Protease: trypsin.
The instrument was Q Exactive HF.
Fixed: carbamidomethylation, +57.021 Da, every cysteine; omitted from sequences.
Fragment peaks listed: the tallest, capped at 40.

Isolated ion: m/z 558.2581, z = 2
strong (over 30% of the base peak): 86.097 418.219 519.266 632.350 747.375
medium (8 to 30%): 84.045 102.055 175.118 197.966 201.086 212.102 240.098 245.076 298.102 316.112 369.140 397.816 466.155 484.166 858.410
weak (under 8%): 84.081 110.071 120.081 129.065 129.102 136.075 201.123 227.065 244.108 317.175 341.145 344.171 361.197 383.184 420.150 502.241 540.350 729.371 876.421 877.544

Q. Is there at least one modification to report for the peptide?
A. Yep: cyclisation to pyroglutamate on the N-terminus.

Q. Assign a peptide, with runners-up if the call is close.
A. [-17.0265]-QGAEDITGWR
How sure: very strong, 99%

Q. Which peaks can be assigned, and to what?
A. y1 175.118, y2 361.197, y3 418.219, y4 519.266, y5 632.350, y6 747.375, y7 876.421, b3 240.098, b4 369.140, b5 484.166, y2-NH3 344.171, y4-NH3 502.241, y6-H2O 729.371, y7-H2O 858.410, b5-H2O 466.155, a1 84.045, a3 212.102, a4 341.145, int(GA) 129.065, int(AE) 201.086, int(ED-H2O) 227.065, int(GW) 244.108, int(ED) 245.076, int(AED-H2O) 298.102, int(AED) 316.112, imm(L/I) 86.097, imm(E) 102.055

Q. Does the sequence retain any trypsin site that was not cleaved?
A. No, none.

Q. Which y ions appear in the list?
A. y1, y2, y3, y4, y5, y6 and y7.

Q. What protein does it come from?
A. Basement membrane-specific heparan sulfate proteoglycan core protein (A0A5K4F322), residues 6515 to 6524; it is shared, with other genes numbering 1.